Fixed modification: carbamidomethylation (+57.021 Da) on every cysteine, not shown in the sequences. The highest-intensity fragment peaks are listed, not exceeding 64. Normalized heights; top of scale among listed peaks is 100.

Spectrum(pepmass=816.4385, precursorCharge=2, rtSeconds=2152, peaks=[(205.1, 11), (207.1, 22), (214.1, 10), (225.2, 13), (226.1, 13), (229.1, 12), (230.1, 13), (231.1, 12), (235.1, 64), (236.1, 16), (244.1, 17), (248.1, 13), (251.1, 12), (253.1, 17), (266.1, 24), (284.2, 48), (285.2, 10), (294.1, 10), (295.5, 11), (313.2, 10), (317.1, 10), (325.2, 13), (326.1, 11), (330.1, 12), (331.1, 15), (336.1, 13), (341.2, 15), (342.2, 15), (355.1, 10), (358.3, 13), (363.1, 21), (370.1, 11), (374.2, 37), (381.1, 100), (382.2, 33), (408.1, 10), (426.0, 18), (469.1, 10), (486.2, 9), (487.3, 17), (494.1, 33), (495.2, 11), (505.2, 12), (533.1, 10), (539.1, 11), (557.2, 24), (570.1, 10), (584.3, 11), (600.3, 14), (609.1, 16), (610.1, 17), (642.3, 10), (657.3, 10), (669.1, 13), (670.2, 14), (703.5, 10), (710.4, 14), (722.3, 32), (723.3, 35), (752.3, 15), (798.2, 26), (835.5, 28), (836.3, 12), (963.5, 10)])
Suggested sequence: KTTPQVMELVQETK (probable)
Elemental formula: C70H122N18O24S
Precursor mass error: +1.5 ppm
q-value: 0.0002
Protein: Uncharacterized protein YfkI (yfkI, O34418)
Position in protein: 87-100
Protein's organism: Bacillus subtilis
Observed mass: 1630.862 Da
Order not shown by the fragments: K1-T2, P4-V10, Q11-E12, T13-K14
Assignments: y4-H2O (487.3), b3 (331.1), y2 (248.1), b2 (230.1), y4 (505.2), b3-H2O (313.2)

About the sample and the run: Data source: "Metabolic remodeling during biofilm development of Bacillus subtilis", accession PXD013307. organism=Bacillus subtilis subsp. subtilis NCIB 3610 = ATCC 6051 = DSM 10. Conditions of this sample: strain: NCIB 3610; material: pellicle biofilm cells; time: 28 h. The sample was digested using trypsin. Ions fragmented via HCD. Fragment m/z values are accurate only to about 0.5.